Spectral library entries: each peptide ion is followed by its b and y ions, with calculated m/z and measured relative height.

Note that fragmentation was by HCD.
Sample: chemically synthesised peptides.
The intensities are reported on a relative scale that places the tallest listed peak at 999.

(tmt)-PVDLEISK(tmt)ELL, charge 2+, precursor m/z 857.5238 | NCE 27
426.291	150	b2
541.318	999	b3
654.402	90	b4
670.913	190	b8^2
731.486	70	y4
735.434	579	b9^2
783.445	180	b5
791.976	769	b10^2
818.518	140	y5
896.529	100	b6
931.603	110	y6
983.561	40	b7
1060.645	70	y7
1173.729	400	y8
1288.756	60	y9

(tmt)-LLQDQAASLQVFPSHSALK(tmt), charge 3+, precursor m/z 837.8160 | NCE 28
376.276	182	y1
392.748	182	y5^2
484.790	818	y7^2
489.360	91	y2
558.324	545	y8^2
560.397	182	y3
607.858	91	y9^2
647.429	363	y4
699.424	363	b4
784.488	91	y5
827.482	91	b5
871.520	182	y6
898.520	182	b6
968.573	999	y7
969.557	636	b7
1056.589	182	b8
1115.641	272	y8
1169.673	182	b9
1297.731	182	b10
1396.800	182	b11
1543.868	91	b12

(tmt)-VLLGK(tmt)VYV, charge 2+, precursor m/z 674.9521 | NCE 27
281.150	20	y2
329.239	629	b1
442.323	350	b2
485.347	260	b5^2
510.836	20	y7^2
534.881	999	b6^2
555.407	330	b3
612.428	50	b4
616.413	999	b7^2
737.476	30	y4
794.497	310	y5
907.581	170	y6
1020.665	330	y7

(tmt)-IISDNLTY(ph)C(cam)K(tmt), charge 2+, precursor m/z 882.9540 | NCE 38
343.254	999	b1
376.276	460	y1
456.338	400	b2
536.306	280	y2
543.370	110	b3
658.397	500	b4
772.440	210	b5
779.336	140	y3
880.384	150	y4
885.524	130	b6
986.572	80	b7
993.468	60	y5
1107.511	110	y6
1229.602	80	b8
1309.570	90	y8
1422.654	70	y9

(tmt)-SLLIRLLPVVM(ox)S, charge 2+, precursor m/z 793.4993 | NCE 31
253.085	180	y2
317.202	90	b1
352.154	140	y3
430.286	90	b2
463.323	20	b6^2
519.865	180	b7^2
543.370	90	b3
548.275	340	y5
568.392	90	b8^2
617.926	380	b9^2
656.454	60	b4
661.359	40	y6
667.460	999	b10^2
740.978	599	b11^2
812.556	30	b5
925.640	50	b6
930.544	30	y8
1038.724	310	b7
1043.628	50	y9
1156.712	40	y10
1234.845	130	b9
1269.796	30	y11
1333.913	130	b10

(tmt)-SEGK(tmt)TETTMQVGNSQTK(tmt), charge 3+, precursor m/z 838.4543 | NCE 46
317.202	400	b1
376.276	999	y1
430.766	100	b4^2
432.243	40	y6^2
446.245	420	b2
477.323	819	y2
481.290	120	b5^2
503.266	160	b3
545.806	659	y8^2
596.335	529	b7^2
605.382	200	y3
646.859	599	b8^2
692.414	340	y4
712.379	250	b9^2
776.408	260	b10^2
806.457	170	y5
860.524	170	b4
863.478	410	y6
961.572	60	b5
962.547	180	y7
1034.559	70	y15^2
1090.605	170	y8
1191.662	110	b7
1221.646	60	y9
1292.710	80	b8

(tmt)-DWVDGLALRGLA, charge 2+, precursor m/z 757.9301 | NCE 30
203.139	10	y2
260.160	20	y3
345.197	400	b1
416.262	30	y4
529.346	30	y5
531.276	130	b2
600.383	30	y6
628.353	360	b9^2
630.345	100	b3
656.864	70	b10^2
713.406	170	b11^2
745.372	959	b4
770.488	999	y8
802.393	70	b5
885.515	110	y9
915.477	90	b6
984.584	80	y10
986.514	110	b7
1099.599	40	b8
1170.663	160	y11

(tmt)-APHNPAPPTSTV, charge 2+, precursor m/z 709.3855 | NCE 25
219.134	10	y2
301.207	40	b1
409.230	140	b6^2
457.756	70	b7^2
504.266	40	y5
535.319	80	b3
556.806	70	b9^2
600.322	70	b10^2
601.319	999	y6
649.362	170	b4
650.846	90	b11^2
672.356	10	y7
746.415	20	b5
769.409	80	y8
817.452	689	b6
883.452	20	y9
914.505	10	b7
1117.564	10	y11

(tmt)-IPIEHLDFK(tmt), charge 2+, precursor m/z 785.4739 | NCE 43
343.254	939	b1
376.276	380	y1
440.307	110	b2
444.761	120	y5^2
523.344	999	y2
553.391	90	b3
638.371	579	y3
682.434	170	b4
751.455	420	y4
819.493	90	b5
888.514	210	y5
1017.557	110	y6
1047.604	50	b7
1130.641	40	y7
1227.693	300	y8

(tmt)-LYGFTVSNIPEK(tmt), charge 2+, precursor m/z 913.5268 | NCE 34
343.254	330	b1
376.276	270	y1
505.318	30	y2
506.318	190	b2
563.339	120	b3
602.371	999	y3
710.407	140	b4
715.455	90	y4
811.455	150	b5
829.498	50	y5
910.524	100	b6
916.530	150	y6
997.556	70	b7
1015.599	50	y7
1111.599	140	b8
1116.646	40	y8
1224.683	110	b9
1320.736	30	y10
1321.735	10	b10
1483.799	20	y11

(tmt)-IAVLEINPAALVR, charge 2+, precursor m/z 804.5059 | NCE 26
175.119	390	y1
274.187	70	y2
343.254	999	b1
414.291	539	b2
513.360	679	b3
626.444	390	b4
740.441	340	y7
755.486	500	b5
853.525	500	y8
868.570	230	b6
982.613	589	b7
1095.652	460	y10
1194.720	270	y11
1221.740	60	b10
1265.758	480	y12
1433.893	110	b12

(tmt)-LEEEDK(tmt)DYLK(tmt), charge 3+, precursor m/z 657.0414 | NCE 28
343.254	90	b1
376.276	120	y1
472.297	100	b2
489.360	70	y2
562.858	999	y5^2
601.339	90	b3
601.837	70	b6^2
620.371	130	y6^2
652.423	350	y3
659.351	849	b7^2
684.892	120	y7^2
730.382	40	b4
740.882	70	b8^2
749.414	130	y8^2
767.450	30	y4
797.424	100	b9^2
813.935	130	y9^2
845.409	310	b5